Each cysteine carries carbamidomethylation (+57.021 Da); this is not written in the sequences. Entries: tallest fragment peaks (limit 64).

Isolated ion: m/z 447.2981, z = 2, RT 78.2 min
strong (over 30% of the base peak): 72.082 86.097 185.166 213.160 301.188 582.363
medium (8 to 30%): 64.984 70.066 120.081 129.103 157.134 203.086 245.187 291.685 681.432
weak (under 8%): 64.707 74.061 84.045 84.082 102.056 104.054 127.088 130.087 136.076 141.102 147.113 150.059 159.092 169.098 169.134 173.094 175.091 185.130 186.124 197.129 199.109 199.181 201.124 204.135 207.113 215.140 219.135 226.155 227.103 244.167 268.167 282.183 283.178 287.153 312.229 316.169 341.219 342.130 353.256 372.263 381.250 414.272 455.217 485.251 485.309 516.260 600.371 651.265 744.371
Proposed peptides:
1. IVVPALPGK (prob. 99%)
Elemental formula: C43H76N10O10 | Calculated monoisotopic mass: 892.5746 Da | Error: +7.9 ppm | Matched intensity: 79% | Bond coverage: 7 of 8 | Protein match: Sorting nexin-3 (NEMVEDRAFT_v1g244464, A7SD93) | Protein positions: 93-101 | Species: Nematostella vectensis | Neutral mass: 892.582 Da
Assigned peaks: {"Imm-P": 70.066, "Imm-V": 72.082, "Imm-K-NH3": 84.082, "Imm-L/I": 86.097, "y1-H2O": 129.103, "y1-NH3": 130.087, "internal PA-CO": 141.102, "y1": 147.113, "internal AL-CO": 157.134, "internal PA": 169.098, "internal VP-CO": 169.134, "internal AL": 185.130, "a2": 185.166, "y2-H2O": 186.124, "internal VP": 197.129, "y2": 204.135, "b2": 213.160, "internal VPA": 268.167, "internal PAL": 282.183, "y3-H2O": 283.178, "y6^2": 291.685, "y3": 301.188, "b3": 312.229, "y7^2": 341.219, "internal VPAL": 381.250, "y4": 414.272, "y5": 485.309, "y6": 582.363, "y7": 681.432}

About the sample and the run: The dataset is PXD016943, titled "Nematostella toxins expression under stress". Source organism: Nematostella vectensis. Conditions of this sample: material: whole polyps (3 females pooled); strain: North Carolina population; treatment: control (20 °C, normal conditions). Cleavage enzyme: trypsin. Instrument = Q Exactive; fragmentation = HCD.